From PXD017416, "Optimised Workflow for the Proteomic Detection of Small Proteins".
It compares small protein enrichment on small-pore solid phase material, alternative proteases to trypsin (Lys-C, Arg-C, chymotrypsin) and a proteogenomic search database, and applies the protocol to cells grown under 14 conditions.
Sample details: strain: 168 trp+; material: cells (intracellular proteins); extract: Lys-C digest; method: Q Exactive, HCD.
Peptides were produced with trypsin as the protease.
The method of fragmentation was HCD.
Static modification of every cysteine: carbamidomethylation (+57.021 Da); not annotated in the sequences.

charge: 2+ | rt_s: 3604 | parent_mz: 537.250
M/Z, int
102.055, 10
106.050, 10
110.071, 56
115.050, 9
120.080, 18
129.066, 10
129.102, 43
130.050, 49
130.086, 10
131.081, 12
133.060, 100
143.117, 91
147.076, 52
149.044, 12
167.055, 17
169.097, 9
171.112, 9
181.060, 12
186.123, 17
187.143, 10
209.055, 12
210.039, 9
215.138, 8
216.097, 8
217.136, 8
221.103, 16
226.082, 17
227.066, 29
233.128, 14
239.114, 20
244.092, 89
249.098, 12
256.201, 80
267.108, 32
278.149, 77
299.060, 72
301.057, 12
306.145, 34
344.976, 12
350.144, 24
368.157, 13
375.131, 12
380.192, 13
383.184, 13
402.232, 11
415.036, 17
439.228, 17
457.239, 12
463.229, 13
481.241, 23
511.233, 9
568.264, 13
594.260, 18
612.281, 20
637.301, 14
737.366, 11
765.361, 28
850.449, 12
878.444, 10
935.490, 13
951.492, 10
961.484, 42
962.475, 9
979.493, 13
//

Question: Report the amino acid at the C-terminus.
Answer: S (serine).

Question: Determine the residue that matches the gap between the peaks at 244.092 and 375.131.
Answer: The match is methionine (M): gap 131.039, residue mass 131.040.

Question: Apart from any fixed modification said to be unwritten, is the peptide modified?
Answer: Modifications to report: none.

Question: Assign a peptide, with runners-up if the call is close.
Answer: DQMIEHTIS
Conf.: 95%

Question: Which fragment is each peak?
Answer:
mz,ion
102.055,immonium E
106.050,y1
110.071,immonium H
216.097,a2
226.082,b2-H2O
227.066,b2-NH3
244.092,b2
375.131,b3
439.228,y4-H2O
457.239,y4
568.264,y5-H2O

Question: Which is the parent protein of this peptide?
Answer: DNA-directed RNA polymerase subunit omega (rpoZ, O35011), residues 35 to 43.

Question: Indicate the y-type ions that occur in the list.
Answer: y1 and y4.

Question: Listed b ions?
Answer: b2 and b3.

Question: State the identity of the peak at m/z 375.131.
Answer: Peak at m/z 375.131, assigned b3: the first 3 residues (DQM), charge 1+.